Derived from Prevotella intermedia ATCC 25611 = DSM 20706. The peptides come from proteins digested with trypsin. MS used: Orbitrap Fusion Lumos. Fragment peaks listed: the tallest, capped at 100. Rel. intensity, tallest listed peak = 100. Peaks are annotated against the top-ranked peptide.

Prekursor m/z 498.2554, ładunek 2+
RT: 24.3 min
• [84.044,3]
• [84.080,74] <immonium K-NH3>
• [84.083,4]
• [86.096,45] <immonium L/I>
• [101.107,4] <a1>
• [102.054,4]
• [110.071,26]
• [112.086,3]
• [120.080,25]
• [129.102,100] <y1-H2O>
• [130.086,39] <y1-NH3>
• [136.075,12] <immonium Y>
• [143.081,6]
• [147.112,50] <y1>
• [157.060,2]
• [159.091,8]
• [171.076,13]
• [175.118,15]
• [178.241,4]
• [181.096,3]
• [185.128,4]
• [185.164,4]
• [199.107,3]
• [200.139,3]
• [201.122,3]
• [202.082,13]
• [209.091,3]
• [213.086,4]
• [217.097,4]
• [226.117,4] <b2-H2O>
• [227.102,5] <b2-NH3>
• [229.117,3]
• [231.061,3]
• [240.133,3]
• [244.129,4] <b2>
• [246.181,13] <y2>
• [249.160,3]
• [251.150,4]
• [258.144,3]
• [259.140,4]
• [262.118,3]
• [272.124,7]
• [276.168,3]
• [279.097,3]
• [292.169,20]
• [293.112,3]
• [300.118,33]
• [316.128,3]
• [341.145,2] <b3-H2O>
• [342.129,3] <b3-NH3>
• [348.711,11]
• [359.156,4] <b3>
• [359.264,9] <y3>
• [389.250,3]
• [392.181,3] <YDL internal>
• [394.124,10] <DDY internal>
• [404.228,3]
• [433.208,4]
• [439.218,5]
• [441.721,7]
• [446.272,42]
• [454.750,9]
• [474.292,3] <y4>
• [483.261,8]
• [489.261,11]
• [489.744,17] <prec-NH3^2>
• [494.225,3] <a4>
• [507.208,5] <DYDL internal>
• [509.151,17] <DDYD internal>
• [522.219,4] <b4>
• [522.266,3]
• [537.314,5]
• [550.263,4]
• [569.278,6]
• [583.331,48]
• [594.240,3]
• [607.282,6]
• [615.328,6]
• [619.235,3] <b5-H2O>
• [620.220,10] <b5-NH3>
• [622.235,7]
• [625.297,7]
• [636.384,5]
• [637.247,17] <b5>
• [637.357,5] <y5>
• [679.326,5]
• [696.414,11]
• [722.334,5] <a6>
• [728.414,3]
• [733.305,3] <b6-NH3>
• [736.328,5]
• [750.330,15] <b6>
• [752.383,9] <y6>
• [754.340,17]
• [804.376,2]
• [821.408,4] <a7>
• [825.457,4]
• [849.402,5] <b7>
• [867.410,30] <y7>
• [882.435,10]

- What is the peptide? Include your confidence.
  KDDYDLVK [99%]
Another precursor seems to contribute: IKEWYEK [z=2] - 439.218 [y3], 625.297 [y4], 754.340 [y5], 882.435 [y6]